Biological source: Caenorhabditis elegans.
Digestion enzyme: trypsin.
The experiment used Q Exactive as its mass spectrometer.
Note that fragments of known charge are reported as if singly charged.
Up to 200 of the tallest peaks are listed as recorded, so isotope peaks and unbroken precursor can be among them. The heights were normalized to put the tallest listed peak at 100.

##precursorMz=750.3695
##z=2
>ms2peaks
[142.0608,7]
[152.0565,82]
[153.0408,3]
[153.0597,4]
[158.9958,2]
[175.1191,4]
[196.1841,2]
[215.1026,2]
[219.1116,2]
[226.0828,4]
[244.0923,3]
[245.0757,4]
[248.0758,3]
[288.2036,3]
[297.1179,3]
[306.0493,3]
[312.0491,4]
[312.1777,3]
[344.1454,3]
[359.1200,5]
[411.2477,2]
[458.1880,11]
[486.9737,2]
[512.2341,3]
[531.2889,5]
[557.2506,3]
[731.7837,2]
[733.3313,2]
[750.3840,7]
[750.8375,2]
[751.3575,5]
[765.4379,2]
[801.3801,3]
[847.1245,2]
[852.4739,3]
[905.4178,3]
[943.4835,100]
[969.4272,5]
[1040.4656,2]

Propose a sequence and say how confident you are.
  VDENVPLSDNEIR: 99%

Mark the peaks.
175.1191 y1, 215.1026 b2, 226.0828 int. EN-H2O, 244.0923 int. EN, 245.0757 int. DE, 288.2036 y2, 344.1454 b3, 359.1200 int. DEN, 458.1880 b4, 531.2889 y4, 943.4835 y8

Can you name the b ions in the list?
b2, b3 and b4.

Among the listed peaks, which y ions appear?
y1, y2, y4 and y8.

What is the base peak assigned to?
The peak at m/z 943.4835 is y8: the last 8 residues (PLSDNEIR), charge 1+.

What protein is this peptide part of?
Protein npp-24 (npp-24, Q09372), residues 565 to 577.